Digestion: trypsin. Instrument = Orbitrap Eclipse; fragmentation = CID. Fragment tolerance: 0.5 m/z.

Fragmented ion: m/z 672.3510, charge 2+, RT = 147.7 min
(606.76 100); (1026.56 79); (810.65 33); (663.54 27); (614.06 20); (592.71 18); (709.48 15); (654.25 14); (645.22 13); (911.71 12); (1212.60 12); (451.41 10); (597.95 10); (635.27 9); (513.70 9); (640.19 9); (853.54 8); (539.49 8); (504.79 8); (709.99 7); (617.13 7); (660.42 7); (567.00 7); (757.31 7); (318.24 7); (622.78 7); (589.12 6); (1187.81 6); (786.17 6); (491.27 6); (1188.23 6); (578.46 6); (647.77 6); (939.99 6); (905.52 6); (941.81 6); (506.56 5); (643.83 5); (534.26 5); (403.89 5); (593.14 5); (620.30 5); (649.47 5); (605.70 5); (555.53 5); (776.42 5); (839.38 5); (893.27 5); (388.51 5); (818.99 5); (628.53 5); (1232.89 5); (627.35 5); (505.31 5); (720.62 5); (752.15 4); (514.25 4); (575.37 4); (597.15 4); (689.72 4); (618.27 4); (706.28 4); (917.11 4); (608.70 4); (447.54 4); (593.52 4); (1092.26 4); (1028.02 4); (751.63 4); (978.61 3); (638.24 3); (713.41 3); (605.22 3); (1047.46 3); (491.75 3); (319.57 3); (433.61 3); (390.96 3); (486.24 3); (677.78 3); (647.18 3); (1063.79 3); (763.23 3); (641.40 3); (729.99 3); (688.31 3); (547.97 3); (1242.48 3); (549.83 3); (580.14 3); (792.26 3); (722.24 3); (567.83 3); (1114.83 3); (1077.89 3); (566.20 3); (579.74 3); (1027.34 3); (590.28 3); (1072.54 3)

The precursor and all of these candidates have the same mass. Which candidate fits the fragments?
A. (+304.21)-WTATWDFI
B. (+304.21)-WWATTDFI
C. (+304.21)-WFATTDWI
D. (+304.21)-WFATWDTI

C

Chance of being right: 0.99
Peaks accounted for:
318.24  y2 +WI
534.26  y4 +TD
635.27  y5 +T
853.54  y7 +FA
491.27  b1 +(+304.21)-W
709.48  b3 +FA
810.65  b4 +T
911.71  b5 +T
1026.56  b6 +D
1212.60  b7 +W
663.54  precursor-H2O++